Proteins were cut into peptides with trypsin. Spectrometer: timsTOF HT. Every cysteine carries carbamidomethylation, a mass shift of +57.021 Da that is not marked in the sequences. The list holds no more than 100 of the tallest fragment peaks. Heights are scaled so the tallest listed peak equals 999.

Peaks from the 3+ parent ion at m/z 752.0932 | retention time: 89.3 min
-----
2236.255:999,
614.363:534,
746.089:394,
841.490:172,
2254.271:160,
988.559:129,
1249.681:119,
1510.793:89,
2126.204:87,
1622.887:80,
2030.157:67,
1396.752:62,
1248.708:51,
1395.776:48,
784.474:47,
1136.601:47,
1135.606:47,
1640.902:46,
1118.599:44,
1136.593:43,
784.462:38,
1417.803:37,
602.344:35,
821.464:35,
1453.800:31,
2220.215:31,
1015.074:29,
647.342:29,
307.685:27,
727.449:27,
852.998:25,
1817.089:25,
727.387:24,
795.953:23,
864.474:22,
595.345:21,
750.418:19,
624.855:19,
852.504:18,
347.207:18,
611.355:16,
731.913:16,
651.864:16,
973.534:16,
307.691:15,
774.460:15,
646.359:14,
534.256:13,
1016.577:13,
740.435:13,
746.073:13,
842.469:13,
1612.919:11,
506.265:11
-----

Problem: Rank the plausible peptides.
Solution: QPPDILKPTYIFGGIPLTQR [firm]

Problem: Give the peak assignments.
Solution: 307.685 y5²⁺, 534.256 b5-NH3, 614.363 y5, 624.855 b11-H2O²⁺, 646.359 b6-H2O, 647.342 b6-NH3, 727.387 b13-NH3²⁺, 727.449 y6, 731.913 y13²⁺, 746.089 parent-H2O³⁺, 774.460 b7-H2O, 784.462 y7, 795.953 y14²⁺, 841.490 y8, 852.504 y15²⁺, 852.998 y15²⁺ 13C, 973.534 b9-NH3, 988.559 y9, 1015.074 y18²⁺, 1135.606 b10-H2O, 1136.601 b10-NH3, 1248.708 b11-H2O, 1249.681 b11-NH3, 1395.776 b12-H2O, 1396.752 b12-NH3, 1453.800 b13-NH3, 1510.793 b14-NH3, 1612.919 a15, 1622.887 b15-H2O, 1640.902 b15, 1817.089 y16, 2126.204 y19, 2254.271 parent